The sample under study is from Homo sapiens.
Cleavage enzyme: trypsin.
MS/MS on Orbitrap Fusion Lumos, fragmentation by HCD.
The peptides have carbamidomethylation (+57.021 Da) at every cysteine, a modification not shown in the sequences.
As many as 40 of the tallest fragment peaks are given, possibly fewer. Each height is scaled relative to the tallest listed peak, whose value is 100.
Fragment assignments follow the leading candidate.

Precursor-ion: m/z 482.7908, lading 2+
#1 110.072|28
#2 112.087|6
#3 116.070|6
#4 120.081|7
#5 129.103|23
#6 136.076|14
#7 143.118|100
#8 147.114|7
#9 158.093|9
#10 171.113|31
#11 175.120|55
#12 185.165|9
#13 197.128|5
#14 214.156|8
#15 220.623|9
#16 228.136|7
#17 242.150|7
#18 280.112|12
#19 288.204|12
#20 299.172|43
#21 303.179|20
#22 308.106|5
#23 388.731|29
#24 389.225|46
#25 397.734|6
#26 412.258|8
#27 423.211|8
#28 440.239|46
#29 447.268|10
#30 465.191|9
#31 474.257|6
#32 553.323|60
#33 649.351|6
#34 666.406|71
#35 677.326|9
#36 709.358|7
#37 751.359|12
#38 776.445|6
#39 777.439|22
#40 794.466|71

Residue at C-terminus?
Arginine, i.e. R.

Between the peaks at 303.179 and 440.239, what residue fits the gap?
A residue mass of 137.059, that of histidine (H), matches the observed gap of 137.060.

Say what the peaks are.
y1 +R 175.120; y2 +Q 303.179; y3 +H 440.239; y4 +L 553.323; y5 +L 666.406; y6 +Q 794.466; y6^2 397.734; y7^2 +V 447.268; b2 +AV 171.113; b3 +Q 299.172; b4 +L 412.258; y1-17 158.093; y3-17 423.211; y6-17 777.439; y6-17^2 389.225; a2 143.118; int QL-28 214.156; int VQ 228.136; int QL 242.150; Imm-H 110.072; Imm-R-17 112.087

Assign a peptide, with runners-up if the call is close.
AVQLLHQR
Probability: 0.99

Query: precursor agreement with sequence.
m/z calculated: 482.7880. Resulting error: +5.9 ppm.

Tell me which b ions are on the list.
b2, b3 and b4.

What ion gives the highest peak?
mz=143.118; ion=a2; description=the first 2 residues (AV), charge 1+, minus CO

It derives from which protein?
Mitochondrial cardiolipin hydrolase (PLD6, Q8N2A8), residues 109 to 116.